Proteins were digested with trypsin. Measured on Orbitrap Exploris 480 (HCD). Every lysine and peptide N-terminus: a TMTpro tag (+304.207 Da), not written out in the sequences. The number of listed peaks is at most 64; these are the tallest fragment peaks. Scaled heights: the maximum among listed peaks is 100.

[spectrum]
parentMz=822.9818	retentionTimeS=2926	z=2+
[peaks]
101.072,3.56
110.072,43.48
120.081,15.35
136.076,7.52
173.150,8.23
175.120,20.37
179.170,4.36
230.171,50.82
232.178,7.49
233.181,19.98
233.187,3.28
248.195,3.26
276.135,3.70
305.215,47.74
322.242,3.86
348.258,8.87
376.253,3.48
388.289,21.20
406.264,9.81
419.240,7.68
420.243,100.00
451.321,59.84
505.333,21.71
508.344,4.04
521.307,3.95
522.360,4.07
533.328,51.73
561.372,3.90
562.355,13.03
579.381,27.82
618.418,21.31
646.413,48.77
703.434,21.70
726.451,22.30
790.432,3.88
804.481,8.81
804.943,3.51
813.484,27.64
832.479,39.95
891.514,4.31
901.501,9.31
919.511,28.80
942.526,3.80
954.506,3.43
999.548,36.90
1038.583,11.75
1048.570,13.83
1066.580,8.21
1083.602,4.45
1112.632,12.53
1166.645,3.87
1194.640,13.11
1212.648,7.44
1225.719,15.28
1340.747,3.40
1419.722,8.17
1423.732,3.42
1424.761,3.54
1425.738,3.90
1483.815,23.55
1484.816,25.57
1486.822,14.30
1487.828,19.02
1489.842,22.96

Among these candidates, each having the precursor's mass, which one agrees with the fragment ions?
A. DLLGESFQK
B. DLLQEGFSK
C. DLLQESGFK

A fits best.

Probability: 99%
Annotation: 101.072 [Q immonium]; 120.081 [F immonium]; 276.135 [int(FQ)]; 305.215 [tag ion]; 420.243 [b1]; 451.321 [y1]; 505.333 [a2]; 533.328 [b2]; 561.372 [y2-H2O]; 562.355 [y2-NH3]; 579.381 [y2]; 618.418 [a3]; 646.413 [b3]; 703.434 [b4]; 726.451 [y3]; 804.481 [a5]; 813.484 [y4]; 832.479 [b5]; 891.514 [a6]; 901.501 [b6-H2O]; 919.511 [b6]; 942.526 [y5]; 999.548 [y6]; 1038.583 [a7]; 1048.570 [b7-H2O]; 1066.580 [b7]; 1112.632 [y7]; 1166.645 [a8]; 1194.640 [b8]; 1225.719 [y8]